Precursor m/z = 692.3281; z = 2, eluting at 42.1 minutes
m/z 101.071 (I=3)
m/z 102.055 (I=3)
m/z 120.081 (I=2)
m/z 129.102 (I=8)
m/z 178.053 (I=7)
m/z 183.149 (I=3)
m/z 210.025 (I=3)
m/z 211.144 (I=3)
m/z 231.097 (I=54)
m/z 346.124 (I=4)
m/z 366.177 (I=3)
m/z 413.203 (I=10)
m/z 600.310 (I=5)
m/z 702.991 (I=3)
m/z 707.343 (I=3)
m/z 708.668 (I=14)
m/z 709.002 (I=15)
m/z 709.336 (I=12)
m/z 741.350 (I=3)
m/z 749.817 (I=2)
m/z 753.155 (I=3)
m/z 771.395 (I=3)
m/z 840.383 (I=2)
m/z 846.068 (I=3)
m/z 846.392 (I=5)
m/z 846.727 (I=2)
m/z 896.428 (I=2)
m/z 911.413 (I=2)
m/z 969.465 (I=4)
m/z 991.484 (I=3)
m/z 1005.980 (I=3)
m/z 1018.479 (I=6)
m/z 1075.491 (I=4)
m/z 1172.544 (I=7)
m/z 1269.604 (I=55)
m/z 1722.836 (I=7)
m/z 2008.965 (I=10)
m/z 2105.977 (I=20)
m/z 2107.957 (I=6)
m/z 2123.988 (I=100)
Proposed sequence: GGPPGPLMEQMGGR
How sure: fairly high
Mods: none | Chemical formula: C57H94N18O18S2 | Theoretical neutral mass: 1382.6435 Da | Precursor mass error: -1.3 ppm | Matched intensity: 20% | Measured neutral mass: 1382.642 Da
What each peak is:
m/z 101.071 (I=3) "Imm-Q"
m/z 102.055 (I=3) "Imm-E"
m/z 120.081 (I=2) "none"
m/z 129.102 (I=8) "none"
m/z 178.053 (I=7) "none"
m/z 183.149 (I=3) "none"
m/z 210.025 (I=3) "none"
m/z 211.144 (I=3) "none"
m/z 231.097 (I=54) "none"
m/z 346.124 (I=4) "none"
m/z 366.177 (I=3) "b5"
m/z 413.203 (I=10) "none"
m/z 600.310 (I=5) "none"
m/z 702.991 (I=3) "none"
m/z 707.343 (I=3) "b8"
m/z 708.668 (I=14) "none"
m/z 709.002 (I=15) "none"
m/z 709.336 (I=12) "none"
m/z 741.350 (I=3) "none"
m/z 749.817 (I=2) "none"
m/z 753.155 (I=3) "none"
m/z 771.395 (I=3) "none"
m/z 840.383 (I=2) "none"
m/z 846.068 (I=3) "none"
m/z 846.392 (I=5) "none"
m/z 846.727 (I=2) "none"
m/z 896.428 (I=2) "none"
m/z 911.413 (I=2) "none"
m/z 969.465 (I=4) "none"
m/z 991.484 (I=3) "none"
m/z 1005.980 (I=3) "none"
m/z 1018.479 (I=6) "y9"
m/z 1075.491 (I=4) "y10"
m/z 1172.544 (I=7) "y11"
m/z 1269.604 (I=55) "y12"
m/z 1722.836 (I=7) "none"
m/z 2008.965 (I=10) "none"
m/z 2105.977 (I=20) "none"
m/z 2107.957 (I=6) "none"
m/z 2123.988 (I=100) "none"

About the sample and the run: Species listed for the study: Homo sapiens and Mus musculus. Proteolytic digestion was not part of the sample preparation. The measurements were made on Q Exactive.